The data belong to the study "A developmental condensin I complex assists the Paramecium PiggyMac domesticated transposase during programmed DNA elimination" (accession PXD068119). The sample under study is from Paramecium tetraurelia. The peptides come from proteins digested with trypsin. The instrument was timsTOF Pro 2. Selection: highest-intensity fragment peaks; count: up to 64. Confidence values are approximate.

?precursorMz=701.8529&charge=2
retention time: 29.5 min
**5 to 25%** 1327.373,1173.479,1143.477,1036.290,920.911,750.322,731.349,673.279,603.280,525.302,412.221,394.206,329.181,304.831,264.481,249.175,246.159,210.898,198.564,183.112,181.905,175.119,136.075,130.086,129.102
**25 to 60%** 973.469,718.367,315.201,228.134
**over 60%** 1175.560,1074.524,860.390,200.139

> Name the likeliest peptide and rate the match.
NLTTIEQC[+57.0215]QPAK [0.99]

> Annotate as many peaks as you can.
1175.560 (y10), 200.139 (a2), 860.390 (y7), 1074.524 (y9), 228.134 (b2), 973.469 (y8), 315.201 (y3), 731.349 (y6), 329.181 (b3), 412.221 (b4-H2O), 129.102 (y1-H2O), 603.280 (y5), 525.302 (b5-H2O), 130.086 (y1-NH3)

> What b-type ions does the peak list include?
b2 and b3.